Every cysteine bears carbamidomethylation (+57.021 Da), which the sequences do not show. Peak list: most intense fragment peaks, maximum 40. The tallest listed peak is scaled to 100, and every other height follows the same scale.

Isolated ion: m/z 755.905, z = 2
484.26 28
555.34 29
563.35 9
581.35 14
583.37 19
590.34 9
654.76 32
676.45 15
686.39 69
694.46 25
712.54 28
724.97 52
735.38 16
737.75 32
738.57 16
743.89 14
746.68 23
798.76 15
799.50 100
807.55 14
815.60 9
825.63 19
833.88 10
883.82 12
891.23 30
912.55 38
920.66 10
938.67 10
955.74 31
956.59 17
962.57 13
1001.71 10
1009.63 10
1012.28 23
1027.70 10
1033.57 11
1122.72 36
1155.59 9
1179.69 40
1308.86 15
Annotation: 484.26 = y6 | 555.34 = y7 | 686.39 = y8 | 799.50 = y9 | 912.55 = y10 | 1122.72 = y12 | 1179.69 = y13 | 590.34 = y13(2+) | 1308.86 = y14 | 654.76 = y14(2+) | 712.54 = b7 | 825.63 = b8 | 956.59 = b9 | 1027.70 = b10 | 1155.59 = b12 | 581.35 = b6-H2O | 694.46 = b7-H2O | 807.55 = b8-H2O | 938.67 = b9-H2O | 1009.63 = b10-H2O
Ranking: {"TTEGPLLIMAGAGSGK[+8.0142]": 0.99}
PTMs: a heavy SILAC label on K16
Chemical formula: C58[13C]6H111N15[15N]2O22S
Backbone bonds with an ion: 9 of 15
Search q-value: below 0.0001
Neutral mass: 1509.795 Da
Order taken from the database: P5-L6, G11-A12, G13-K16

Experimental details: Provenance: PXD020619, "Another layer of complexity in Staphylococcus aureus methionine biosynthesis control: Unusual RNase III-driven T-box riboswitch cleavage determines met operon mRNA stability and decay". Organism: Staphylococcus aureus subsp. aureus str. Newman. Sample details: strain: Newman; material: cells; medium: chemically defined medium without methionine; treatment: methionine addition after methionine deprivation; dose: 10 mM methionine. enzyme=trypsin. MS2 resolution: low (0.5 m/z tolerance).